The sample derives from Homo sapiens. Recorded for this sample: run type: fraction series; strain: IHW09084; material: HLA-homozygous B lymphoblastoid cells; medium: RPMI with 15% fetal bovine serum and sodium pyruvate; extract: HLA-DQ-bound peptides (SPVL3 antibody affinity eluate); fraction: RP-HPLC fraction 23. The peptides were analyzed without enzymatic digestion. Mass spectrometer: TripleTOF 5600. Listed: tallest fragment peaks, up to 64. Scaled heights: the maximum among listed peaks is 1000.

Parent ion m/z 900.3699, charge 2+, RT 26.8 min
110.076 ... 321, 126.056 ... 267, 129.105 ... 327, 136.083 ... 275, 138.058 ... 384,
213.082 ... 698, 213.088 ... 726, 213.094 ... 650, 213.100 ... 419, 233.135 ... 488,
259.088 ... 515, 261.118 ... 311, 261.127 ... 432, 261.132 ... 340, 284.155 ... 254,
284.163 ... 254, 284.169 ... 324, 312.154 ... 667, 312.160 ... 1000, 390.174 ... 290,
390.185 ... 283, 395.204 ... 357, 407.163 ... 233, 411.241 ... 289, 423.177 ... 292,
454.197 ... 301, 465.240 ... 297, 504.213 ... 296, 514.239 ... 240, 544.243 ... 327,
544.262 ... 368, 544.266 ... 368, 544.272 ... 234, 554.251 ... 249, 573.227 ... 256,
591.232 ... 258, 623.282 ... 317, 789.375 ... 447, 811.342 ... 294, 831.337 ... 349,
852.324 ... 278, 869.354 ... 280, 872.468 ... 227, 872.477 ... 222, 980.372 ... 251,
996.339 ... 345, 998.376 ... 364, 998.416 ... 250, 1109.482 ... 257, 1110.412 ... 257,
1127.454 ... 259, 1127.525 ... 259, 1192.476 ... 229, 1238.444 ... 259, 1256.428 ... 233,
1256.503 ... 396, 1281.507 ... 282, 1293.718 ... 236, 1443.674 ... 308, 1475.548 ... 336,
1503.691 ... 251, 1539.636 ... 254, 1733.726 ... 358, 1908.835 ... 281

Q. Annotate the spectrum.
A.
m/z 544.262: y5
m/z 1539.636: y13
m/z 261.127: b2 +M[Oxidation]I
m/z 390.174: b3 +E
m/z 504.213: b4 +N
m/z 869.354: b7 +SMF
m/z 998.376: b8 +E
m/z 1127.454: b9 +E
m/z 1256.503: b10 +E
m/z 573.227: b5-H2O
m/z 852.324: b7-NH3
m/z 980.372: b8-H2O
m/z 1110.412: b9-NH3
m/z 233.135: a2
m/z 312.154: int. PDV

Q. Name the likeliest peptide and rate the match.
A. M[Oxidation]IENSMFEEEPDVVD, very strong, 99%

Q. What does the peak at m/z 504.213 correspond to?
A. The ion at m/z 504.213 is b4, corresponding to the first 4 residues (MIEN), charge 1+.

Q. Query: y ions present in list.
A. y5 and y13.

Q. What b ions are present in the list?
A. b2, b3, b4, b7, b8, b9 and b10.